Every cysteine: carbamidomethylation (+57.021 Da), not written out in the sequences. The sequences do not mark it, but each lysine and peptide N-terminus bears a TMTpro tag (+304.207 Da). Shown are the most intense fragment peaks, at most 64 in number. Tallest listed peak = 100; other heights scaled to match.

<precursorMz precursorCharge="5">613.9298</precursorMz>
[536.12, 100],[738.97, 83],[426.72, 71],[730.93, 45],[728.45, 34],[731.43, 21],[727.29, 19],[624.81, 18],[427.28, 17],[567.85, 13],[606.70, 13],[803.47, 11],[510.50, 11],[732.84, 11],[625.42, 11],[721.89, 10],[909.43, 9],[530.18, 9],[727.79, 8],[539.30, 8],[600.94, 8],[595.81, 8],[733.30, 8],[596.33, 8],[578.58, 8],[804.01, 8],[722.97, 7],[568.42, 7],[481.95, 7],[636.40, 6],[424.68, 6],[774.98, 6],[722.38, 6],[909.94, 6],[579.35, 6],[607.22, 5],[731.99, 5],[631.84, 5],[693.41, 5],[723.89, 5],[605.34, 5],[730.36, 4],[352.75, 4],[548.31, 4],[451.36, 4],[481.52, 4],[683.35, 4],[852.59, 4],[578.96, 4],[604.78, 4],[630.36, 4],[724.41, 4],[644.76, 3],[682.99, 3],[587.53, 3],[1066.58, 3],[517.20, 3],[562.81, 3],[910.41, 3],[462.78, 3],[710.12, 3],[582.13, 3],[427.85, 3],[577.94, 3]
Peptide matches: {"KDPQGNPDYGNHDLSDRPK": "very strong, 99%"}
Formula: C114[13C]21H212N32[15N]6O42
Error: -0.7 ppm
Matched intensity: 56%
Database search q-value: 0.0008
Taxon: Streptomyces formicae
Cleavage: one end was not made by the enzyme
Residues whose order the peaks leave open: K1-D2, P3-Q4, G5-N6, P7-D8, N11-D13, L14-R17
Fragment annotation: 536.12 y11(3+) | 738.97 y17(3+) | 426.72 b2(2+) | 730.93 b8(2+) | 624.81 b6(2+) | 567.85 b5(2+) or y7(2+) | 606.70 y13(3+) | 803.47 y11(2+) or b9-18(2+) | 510.50 y6(2+) | 721.89 y10(2+) | 909.43 y13(2+) | 539.30 b4(2+) | 693.41 y9(2+) | 548.31 y2 | 451.36 y1 | 852.59 b2

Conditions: The sample was prepared from Streptomyces formicae. Proteolytic enzyme: trypsin. For these measurements the instrument was Orbitrap Eclipse and fragmentation was done by CID. Expect fragment mass errors of up to 0.5 m/z.